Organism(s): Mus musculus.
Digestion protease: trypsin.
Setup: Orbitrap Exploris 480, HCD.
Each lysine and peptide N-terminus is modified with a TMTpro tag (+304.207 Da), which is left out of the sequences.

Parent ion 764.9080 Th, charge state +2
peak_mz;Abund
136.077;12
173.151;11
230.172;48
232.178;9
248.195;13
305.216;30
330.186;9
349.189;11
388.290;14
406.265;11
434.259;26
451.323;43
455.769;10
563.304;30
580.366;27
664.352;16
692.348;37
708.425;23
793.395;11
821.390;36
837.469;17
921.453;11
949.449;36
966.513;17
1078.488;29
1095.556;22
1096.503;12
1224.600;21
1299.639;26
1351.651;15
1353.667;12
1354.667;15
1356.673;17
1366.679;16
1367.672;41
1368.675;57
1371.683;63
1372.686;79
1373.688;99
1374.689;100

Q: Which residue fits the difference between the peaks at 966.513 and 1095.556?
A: Delta = 129.043; match: glutamate (E) (residue mass 129.043).

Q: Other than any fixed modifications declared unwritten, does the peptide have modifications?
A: None to report.

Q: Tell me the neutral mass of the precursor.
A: It comes to 1527.801 Da, via (m/z − 1.00728) × 2.

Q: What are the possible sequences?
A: EEEEQEK (confidence 99%)

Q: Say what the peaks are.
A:
451.323	y1
580.366	y2
708.425	y3
837.469	y4
966.513	y5
1095.556	y6
434.259	b1
563.304	b2
692.348	b3
821.390	b4
949.449	b5
1078.488	b6
406.265	a1
664.352	a3
793.395	a4
921.453	a5
305.216	tag ion

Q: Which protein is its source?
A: Caldesmon 1 (Cald1, E9QA15), residues 189 to 195.

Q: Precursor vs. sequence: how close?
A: Since the calculated m/z is 764.9030, the error works out to +6.6 ppm.

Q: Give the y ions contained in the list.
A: y1, y2, y3, y4, y5 and y6.